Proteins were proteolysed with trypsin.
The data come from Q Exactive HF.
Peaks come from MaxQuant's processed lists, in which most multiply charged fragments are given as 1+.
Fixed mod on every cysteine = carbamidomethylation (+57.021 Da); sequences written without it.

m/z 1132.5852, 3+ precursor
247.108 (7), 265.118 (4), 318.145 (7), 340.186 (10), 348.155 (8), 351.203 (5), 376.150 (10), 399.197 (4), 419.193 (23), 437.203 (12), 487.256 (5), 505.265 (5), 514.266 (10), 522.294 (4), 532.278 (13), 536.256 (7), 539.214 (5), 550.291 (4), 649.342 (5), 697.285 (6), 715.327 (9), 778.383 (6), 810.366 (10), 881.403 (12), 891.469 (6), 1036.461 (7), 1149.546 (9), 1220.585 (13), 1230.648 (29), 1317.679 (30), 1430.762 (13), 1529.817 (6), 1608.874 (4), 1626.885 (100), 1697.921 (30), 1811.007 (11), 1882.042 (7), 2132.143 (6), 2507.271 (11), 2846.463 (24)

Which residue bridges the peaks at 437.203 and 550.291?
The two peaks differ by 113.088; this matches leucine or isoleucine (L/I), residue mass 113.084.

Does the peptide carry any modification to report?
No modification to report.

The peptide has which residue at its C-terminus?
It is lysine (K).

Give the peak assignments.
399.197 y3 +HDK; 536.256 y4 +H; 649.342 y5 +L; 778.383 y6 +E; 891.469 y7 +I; 1230.648 y10 +PEI; 1317.679 y11 +S; 1430.762 y12 +I; 1626.885 y14 +PV; 1697.921 y15 +A; 1811.007 y16 +L; 1882.042 y17 +A; 2132.143 y19 +YS; 2507.271 y22 +PYD; 2846.463 y25 +PEL; 437.203 b4; 550.291 b5 +L; 1608.874 y14-H2O; 318.145 b3-H2O; 419.193 b4-H2O; 532.278 b5-H2O; 522.294 a5; 247.108 int TY-H2O; 265.118 int TY; 340.186 int LPE; 376.150 int PYD; 539.214 int PYDY; 697.285 int PYDYSA; 715.327 int PELPYD

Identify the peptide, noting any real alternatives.
ATYTLPELPYDYSALAPVISPEIIELHHDK (99%)

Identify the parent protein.
Superoxide dismutase (sodF1, A0ABY3Z643), residues 2 to 31.

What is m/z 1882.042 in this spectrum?
Peak at m/z 1882.042, assigned y17: the last 17 residues (ALAPVISPEIIELHHDK), charge 1+.